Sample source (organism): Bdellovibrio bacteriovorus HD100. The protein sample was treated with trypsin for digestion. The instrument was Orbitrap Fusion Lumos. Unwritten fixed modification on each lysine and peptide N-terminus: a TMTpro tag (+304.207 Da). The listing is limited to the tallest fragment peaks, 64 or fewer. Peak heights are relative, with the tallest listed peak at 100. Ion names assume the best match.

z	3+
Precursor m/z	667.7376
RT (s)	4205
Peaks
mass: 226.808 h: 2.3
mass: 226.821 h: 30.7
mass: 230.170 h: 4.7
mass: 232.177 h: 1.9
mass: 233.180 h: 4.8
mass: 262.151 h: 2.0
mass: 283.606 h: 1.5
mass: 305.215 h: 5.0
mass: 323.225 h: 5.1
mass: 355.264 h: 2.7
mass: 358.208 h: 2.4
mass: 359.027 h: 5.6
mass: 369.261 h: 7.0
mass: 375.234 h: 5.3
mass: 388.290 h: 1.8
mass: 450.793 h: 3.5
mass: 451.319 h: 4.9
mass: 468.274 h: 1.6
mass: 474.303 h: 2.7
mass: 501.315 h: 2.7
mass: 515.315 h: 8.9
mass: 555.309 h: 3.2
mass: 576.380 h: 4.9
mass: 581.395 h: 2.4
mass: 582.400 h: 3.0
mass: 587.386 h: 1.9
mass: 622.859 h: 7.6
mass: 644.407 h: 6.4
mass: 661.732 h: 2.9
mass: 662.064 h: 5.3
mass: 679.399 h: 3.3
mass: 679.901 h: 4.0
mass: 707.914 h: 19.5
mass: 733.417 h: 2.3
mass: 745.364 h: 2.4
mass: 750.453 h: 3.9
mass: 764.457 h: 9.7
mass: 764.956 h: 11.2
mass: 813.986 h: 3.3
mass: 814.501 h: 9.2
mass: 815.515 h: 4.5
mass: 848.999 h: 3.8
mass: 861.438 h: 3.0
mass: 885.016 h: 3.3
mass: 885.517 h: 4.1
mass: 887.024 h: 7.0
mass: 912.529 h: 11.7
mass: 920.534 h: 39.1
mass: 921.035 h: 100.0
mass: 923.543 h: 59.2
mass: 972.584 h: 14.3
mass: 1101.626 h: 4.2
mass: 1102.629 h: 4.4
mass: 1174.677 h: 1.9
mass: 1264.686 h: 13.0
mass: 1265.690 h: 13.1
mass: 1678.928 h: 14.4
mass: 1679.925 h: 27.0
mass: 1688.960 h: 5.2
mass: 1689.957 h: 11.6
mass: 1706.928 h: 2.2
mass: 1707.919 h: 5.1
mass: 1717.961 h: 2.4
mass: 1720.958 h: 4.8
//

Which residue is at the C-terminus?
That is arginine (R).

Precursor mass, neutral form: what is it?
2000.191 Da = 3 × (m/z − 1.00728).

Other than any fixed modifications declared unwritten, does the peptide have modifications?
None to report.

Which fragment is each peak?
262.15,y2
375.23,y3
474.30,y4
587.39,y5
644.41,y6
972.58,y10
1101.63,y11
1264.69,y12
369.26,b1(2+)
450.79,b2(2+)
515.32,b3(2+)
622.86,b6(2+)
679.40,b7(2+)
707.91,b8(2+)
764.46,b9(2+)
813.99,b10(2+)
358.21,y3-NH3
661.73,precursor-H2O(3+)
662.06,precursor-NH3(3+)
305.22,tag ion
679.90,b7(2+) iso1
764.96,b9(2+) iso1
1102.63,y11 iso1
1265.69,y12 iso1

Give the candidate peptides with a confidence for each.
KYEGTGLGLVLSR
ID confidence: 99%
Close rivals: none in contention